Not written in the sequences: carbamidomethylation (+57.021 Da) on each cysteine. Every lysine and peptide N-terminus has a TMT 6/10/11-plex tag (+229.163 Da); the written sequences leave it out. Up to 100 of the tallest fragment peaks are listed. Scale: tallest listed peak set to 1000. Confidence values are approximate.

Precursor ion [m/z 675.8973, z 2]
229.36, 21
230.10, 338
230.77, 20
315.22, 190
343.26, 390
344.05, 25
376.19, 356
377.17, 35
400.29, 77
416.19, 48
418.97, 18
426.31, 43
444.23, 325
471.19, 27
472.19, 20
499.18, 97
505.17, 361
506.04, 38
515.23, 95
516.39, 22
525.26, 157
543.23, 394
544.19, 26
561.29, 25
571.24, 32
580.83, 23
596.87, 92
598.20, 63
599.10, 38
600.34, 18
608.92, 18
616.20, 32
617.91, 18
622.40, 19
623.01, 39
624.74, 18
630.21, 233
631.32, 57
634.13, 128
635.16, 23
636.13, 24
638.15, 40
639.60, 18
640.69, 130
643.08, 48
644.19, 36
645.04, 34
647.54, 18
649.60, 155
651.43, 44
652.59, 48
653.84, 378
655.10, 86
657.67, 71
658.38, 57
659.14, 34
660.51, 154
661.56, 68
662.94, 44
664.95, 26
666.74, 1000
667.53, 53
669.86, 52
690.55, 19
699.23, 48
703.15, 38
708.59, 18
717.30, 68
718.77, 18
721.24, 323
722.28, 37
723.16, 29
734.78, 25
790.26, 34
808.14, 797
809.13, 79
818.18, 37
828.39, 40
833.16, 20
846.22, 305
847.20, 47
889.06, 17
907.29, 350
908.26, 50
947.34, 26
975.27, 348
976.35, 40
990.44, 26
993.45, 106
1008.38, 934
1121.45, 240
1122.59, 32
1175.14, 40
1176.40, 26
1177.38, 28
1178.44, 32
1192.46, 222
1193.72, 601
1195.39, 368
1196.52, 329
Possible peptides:
- LTVSSEEK [0.99]
Modified residues: only the fixed ones
Error: -0.6 ppm
Cleavages seen: 7 of 7
Protein's organism: Mus musculus
Precursor neutral mass: 1349.780 Da
Order not fixed by the main ion series: none
Peak assignments:
  666.74 prec-18^2+
  1008.38 y7
  808.14 y5
  543.23 b3
  343.26 b1
  505.17 y2
  376.19 y1
  907.29 y6
  975.27 b7
  444.23 b2
  721.24 y4
  846.22 b6
  630.21 b4
  315.22 a1
  525.26 b3-18
  634.13 y3
  515.23 a3
  809.13 y5 M+1
  717.30 b5
  631.32 b4 M+1
  908.26 y6 M+1
  699.23 b5-18
  416.19 a2
  847.20 b6 M+1
  976.35 b7 M+1
  828.39 b6-18
  506.04 y2 M+1
  703.15 y4-18
  722.28 y4 M+1
  377.17 y1 M+1
  790.26 y5-18
  616.20 y3-18
  544.19 b3 M+1
  990.44 y7-18
  635.16 y3 M+1

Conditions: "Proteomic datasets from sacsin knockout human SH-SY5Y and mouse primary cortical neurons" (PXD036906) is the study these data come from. The biological source of the sample is Mus musculus. The protease used was trypsin. Acquired with CID fragmentation. Fragment m/z values are accurate only to about 0.5.